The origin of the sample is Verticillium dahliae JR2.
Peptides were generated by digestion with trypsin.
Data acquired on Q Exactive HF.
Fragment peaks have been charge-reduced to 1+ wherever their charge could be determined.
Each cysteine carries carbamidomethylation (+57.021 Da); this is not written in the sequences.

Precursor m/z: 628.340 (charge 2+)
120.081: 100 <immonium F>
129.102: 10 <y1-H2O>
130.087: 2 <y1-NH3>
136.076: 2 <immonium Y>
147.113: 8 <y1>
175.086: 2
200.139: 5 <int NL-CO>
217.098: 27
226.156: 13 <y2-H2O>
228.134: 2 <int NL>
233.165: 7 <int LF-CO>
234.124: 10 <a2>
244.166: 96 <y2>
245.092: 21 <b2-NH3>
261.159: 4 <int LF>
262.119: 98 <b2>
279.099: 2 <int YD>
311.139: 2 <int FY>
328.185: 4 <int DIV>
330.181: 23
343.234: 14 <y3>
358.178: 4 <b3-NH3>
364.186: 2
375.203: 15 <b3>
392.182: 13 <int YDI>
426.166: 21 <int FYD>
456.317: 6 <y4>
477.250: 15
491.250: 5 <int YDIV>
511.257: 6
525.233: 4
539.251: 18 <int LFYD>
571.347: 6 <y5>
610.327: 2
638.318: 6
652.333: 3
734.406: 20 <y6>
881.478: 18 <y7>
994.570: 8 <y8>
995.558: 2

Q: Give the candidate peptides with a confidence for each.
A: FNLFYDIVPK (almost certain, 99%)

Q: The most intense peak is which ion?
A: The m/z 120.081 peak is immonium F, meaning the immonium ion of phenylalanine.